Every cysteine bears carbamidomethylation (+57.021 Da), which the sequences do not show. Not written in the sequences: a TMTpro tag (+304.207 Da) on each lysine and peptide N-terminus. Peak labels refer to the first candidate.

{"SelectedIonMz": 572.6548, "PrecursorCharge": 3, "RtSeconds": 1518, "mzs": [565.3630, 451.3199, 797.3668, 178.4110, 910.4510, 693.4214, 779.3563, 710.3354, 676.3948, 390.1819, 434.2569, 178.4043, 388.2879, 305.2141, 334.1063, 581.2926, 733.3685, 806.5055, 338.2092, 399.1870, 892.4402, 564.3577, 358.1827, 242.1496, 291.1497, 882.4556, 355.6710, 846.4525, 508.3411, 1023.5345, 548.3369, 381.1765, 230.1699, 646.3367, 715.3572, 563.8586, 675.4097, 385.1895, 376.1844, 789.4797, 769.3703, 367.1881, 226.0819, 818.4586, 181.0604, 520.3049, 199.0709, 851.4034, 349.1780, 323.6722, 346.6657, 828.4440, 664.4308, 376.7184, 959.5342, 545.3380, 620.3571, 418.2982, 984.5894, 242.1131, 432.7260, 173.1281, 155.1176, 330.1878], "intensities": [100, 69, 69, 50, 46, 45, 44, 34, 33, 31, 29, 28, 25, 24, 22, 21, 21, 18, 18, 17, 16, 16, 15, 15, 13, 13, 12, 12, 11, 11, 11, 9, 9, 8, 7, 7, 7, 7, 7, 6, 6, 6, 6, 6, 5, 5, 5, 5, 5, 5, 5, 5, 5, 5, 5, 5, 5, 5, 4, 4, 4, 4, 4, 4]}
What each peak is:
| m/z | ion |
|---|---|
| 451.3199 | y1 +K |
| 565.3630 | y2 +N |
| 693.4214 | y3 +Q |
| 806.5055 | y4 +L |
| 434.2569 | b1 +E |
| 581.2926 | b2 +M(ox) |
| 710.3354 | b3 +E |
| 797.3668 | b4 +S |
| 910.4510 | b5 +I |
| 1023.5345 | b6 +L |
| 548.3369 | y2-NH3 |
| 675.4097 | y3-H2O |
| 676.3948 | y3-NH3 |
| 789.4797 | y4-NH3 |
| 646.3367 | b3-CH4SO |
| 733.3685 | b4-CH4SO |
| 779.3563 | b4-H2O |
| 846.4525 | b5-CH4SO |
| 892.4402 | b5-H2O |
| 959.5342 | b6-CH4SO |
| 769.3703 | a4 |
| 882.4556 | a5 |
| 242.1496 | internal LQ |
| 305.2141 | cleaved tag |
Top hit: EM(ox)ESILQNK, 0.99
PTMs: oxidation on M2 | Elemental formula: C61[13C]14H128N14[15N]4O24S | Backbone bonds with an ion: 8 of 8 | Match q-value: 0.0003 | Species: Homo sapiens | Stretches of unproven order: none

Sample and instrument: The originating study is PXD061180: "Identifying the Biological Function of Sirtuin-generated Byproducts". This sample is of Homo sapiens origin. Conditions of this sample: strain: HCT116; material: cell lysate; extract: soluble fraction after 48-58 °C heat gradient; multiplexed treatments: water control, O-acetyl-ADP-ribose, ADP-ribose, nicotinamide, NAD, AMP (1 mM each). The digesting enzyme was trypsin. Data were collected with HCD fragmentation on Orbitrap Fusion Lumos.